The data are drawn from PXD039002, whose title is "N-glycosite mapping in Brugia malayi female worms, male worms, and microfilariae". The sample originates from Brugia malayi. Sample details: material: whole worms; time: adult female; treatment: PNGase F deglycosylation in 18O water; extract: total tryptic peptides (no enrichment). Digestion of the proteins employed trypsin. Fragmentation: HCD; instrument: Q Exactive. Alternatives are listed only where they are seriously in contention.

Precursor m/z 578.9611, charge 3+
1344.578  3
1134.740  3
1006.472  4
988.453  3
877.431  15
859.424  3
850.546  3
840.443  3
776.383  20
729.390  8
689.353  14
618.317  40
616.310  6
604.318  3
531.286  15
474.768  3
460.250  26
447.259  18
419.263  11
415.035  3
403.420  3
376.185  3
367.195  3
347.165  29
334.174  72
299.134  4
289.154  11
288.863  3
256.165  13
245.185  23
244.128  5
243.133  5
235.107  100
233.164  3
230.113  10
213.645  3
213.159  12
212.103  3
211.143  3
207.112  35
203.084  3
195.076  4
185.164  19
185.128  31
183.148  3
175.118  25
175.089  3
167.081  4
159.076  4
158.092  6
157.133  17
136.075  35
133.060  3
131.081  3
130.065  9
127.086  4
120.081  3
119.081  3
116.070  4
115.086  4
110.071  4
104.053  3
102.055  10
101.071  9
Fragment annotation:
- y1, 175.118
- y3, 347.165
- y4, 460.250
- y5, 531.286
- y6, 618.317
- y7, 689.353
- y8, 776.383
- y9, 877.431
- y10, 1006.472
- b2, 185.128
- b3, 256.165
- b6, 616.310
- b7, 729.390
- y1-NH3, 158.092
- y9-H2O, 859.424
- a2, 157.133
- internal-ASA-H2O, 212.103
- internal-ASA, 230.113
- immonium Q, 101.071
- immonium E, 102.055
- immonium M, 104.053
Top hit: IAAMTQLETSASAIGDR (99%)
Molecular formula: C71H123N21O27S; Precursor mass error: -0.2 ppm; Explained intensity: 40%; Backbone bonds with an ion: 12 of 16; Protein match: Bm4518 (bma-tmed-12, A0A0K0JF10); Location: 128-144; Species: Brugia malayi; Neutral mass: 1733.861 Da; Order not fixed by the main ion series: I1-A2, M4-Q6, G15-D16